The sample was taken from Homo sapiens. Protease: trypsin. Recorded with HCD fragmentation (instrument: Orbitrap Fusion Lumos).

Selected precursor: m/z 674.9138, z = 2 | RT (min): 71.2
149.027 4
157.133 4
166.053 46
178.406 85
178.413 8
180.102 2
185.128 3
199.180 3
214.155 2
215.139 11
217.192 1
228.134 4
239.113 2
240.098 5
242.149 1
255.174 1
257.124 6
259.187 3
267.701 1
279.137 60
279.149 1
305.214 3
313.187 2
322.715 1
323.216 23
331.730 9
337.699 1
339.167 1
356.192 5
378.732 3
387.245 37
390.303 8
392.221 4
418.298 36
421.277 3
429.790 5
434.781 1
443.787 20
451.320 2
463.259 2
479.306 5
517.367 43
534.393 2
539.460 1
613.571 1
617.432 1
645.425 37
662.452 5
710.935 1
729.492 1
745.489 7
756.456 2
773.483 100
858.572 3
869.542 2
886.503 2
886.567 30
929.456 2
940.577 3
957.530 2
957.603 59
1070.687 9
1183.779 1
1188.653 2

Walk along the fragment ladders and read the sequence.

With m/z 674.9138 and charge 2+, the precursor has a neutral mass of 1347.813 Da.

The y series is read from the C-terminus and starts from water plus a proton (19.018):
y1 166.053: +147.035 = M(+15.99)
y2 279.137: +113.084 = L/I
y3 392.221: +113.084 = L/I
y4 463.259: +71.038 = A
How far from the last y ion to MH+? 885.56 = a gap that this step does not resolve

b ions in order from the N-terminus, measured from a proton (1.007):
b1 418.298: +417.291 = L/I with the terminal +304.21
b2 517.367: +99.069 = V
b3 645.425: +128.058 = Q
b4 773.483: +128.058 = Q
b5 886.567: +113.084 = L/I
b6 957.603: +71.036 = A
b7 1070.687: +113.084 = L/I
b8 1183.779: +113.092 = L/I
MH+ minus water minus the last b ion: 147.03 = M(+15.99)

It matches [TMTpro]-IVQQIAILM[Oxidation], which is 1347.812 Da by calculation. Note that the steps do not separate L from I.

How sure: near certain
Peaks accounted for: internal IA-CO (157.133), y1 (166.053), internal IA (185.128), internal QI-CO (214.155), y2-CH4SO (215.139), internal VQ (228.134), internal QI (242.149), internal QQ (257.124), y2 (279.137), whole tag (305.214), internal QIA (313.187), internal VQQ (356.192), a1 (390.303), y3 (392.221), b1 (418.298), y4 (463.259), b2 (517.367), a3 (617.432), b3 (645.425), a4 (745.489), b4-NH3 (756.456), b4 (773.483), a5 (858.572), b5-NH3 (869.542), b5 (886.567), b6-NH3 (940.577), b6 (957.603), b7 (1070.687), b8 (1183.779)